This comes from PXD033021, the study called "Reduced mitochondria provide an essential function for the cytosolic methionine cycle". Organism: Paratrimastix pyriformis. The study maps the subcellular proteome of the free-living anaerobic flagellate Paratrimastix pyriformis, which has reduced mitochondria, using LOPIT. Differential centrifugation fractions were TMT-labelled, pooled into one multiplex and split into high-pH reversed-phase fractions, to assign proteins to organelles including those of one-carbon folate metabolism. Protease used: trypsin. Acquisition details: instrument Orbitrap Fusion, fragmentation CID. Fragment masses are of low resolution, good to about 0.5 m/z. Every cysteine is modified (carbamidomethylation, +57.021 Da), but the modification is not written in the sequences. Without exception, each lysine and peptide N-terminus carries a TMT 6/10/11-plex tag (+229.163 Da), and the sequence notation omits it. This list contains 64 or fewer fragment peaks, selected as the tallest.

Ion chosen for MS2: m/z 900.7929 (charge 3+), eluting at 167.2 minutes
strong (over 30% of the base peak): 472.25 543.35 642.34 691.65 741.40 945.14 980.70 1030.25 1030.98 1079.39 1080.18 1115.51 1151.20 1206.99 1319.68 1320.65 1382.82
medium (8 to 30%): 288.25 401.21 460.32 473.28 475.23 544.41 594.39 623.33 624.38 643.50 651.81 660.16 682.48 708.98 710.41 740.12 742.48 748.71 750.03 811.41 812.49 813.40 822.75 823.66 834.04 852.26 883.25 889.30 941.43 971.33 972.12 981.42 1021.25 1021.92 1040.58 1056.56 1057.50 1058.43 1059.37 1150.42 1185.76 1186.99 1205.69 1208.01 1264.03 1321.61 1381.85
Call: MVYSTCSFNPVEDEAVVAALLR (confidence 99%)
Modifications: only the fixed ones; Elemental formula: C116[13C]4H191N28[15N]O37S2; Precursor mass error: +2.5 ppm; Protein match: protein-tyrosine-phosphatase (PAPYR_3246, A0ABQ8UN49); Residues: 931-952; Protein's organism: Paratrimastix pyriformis; Measured neutral mass: 2699.357 Da; Stretches of unproven order: M1-V2, C6-S7, P10-V11
Fragment assignments: 288.25 is y2+ | 401.21 is y3+ | 460.32 is b2+ | 472.25 is y4+ | 473.28 is y4+ M+1 | 543.35 is y5+ | 544.41 is y5+ M+1 | 623.33 is b3+ | 624.38 is b3+ M+1 | 642.34 is y6+ | 643.50 is y6+ M+1 | 682.48 is y13-H2O++ or a4+ | 691.65 is y13++ | 710.41 is b4+ | 741.40 is y7+ | 742.48 is y7+ M+1 | 748.71 is y14++ | 811.41 is b5+ | 812.49 is y8+ | 813.40 is y8+ M+1 | 822.75 is b12++ | 941.43 is y9+ | 945.14 is b14++ | 971.33 is b6+ or b15-H2O++ | 980.70 is b15++ | 1030.25 is b16++ | 1056.56 is y10+ | 1057.50 is y10+ M+1 | 1058.43 is b7+ | 1059.37 is b7+ M+1 | 1079.39 is b17++ | 1115.51 is b18++ | 1150.42 is b19++ | 1185.76 is y11+ | 1205.69 is b8+ | 1206.99 is b20++ | 1264.03 is b21++ | 1319.68 is b9+ | 1320.65 is b9+ M+1 | 1381.85 is y13+